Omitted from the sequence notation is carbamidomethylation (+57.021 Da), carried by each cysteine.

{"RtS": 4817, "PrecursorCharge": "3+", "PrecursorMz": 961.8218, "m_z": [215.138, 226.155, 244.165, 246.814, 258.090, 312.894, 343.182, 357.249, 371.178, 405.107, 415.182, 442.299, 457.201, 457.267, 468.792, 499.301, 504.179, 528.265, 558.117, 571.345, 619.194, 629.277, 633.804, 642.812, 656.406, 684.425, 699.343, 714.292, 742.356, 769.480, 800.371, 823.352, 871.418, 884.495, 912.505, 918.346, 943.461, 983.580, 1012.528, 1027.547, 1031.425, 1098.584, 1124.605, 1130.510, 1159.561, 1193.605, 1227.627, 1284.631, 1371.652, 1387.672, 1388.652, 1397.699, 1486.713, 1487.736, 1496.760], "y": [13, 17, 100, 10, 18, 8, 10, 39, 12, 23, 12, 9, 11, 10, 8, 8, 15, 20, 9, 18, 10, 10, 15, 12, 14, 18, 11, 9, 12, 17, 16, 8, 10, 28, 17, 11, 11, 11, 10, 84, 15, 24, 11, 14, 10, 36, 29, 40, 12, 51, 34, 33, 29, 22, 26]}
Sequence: KVTLELGGNDPCIVCEDVDIDAIIPK, probability 0.99
Modified residues: only the fixed ones; Chemical formula: C124H207N31O43S2; Calculated monoisotopic mass: 2882.4405 Da; Precursor error: +1.0 ppm; Intensity explained: 64%; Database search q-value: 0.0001; Order not fixed by the main ion series: K1-L4, G7-N9, D21-I23, P25-K26
Peaks accounted for: 244.165 -> y2, 1027.547 -> b10, 1387.672 -> y12, 1284.631 -> b12, 357.249 -> y3, 1397.699 -> b13, 1227.627 -> y11, 884.495 -> y8, 1496.760 -> b14, 1098.584 -> y10, 405.107 -> CED internal, 684.425 -> b6, 571.345 -> b5, 258.090 -> PC internal, 769.480 -> y7, 912.505 -> b9, 226.155 -> y2-18, 633.804 -> b12-18^2, 656.406 -> y6, 215.138 -> TL internal, 642.812 -> b12^2, 415.182 -> DIDA internal, 983.580 -> y9, 1124.605 -> b11, 457.267 -> TLEL internal, 871.418 -> y15-18^2, 442.299 -> b4

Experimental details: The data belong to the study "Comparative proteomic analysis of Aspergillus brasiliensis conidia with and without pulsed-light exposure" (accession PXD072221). The material is from Aspergillus brasiliensis CBS 101740. The sample: strain: CBS 101740; material: conidia; treatment: untreated control; dose: 0 J/cm2. Digestion protease: trypsin. Measurements were performed with Q Exactive HF as the instrument.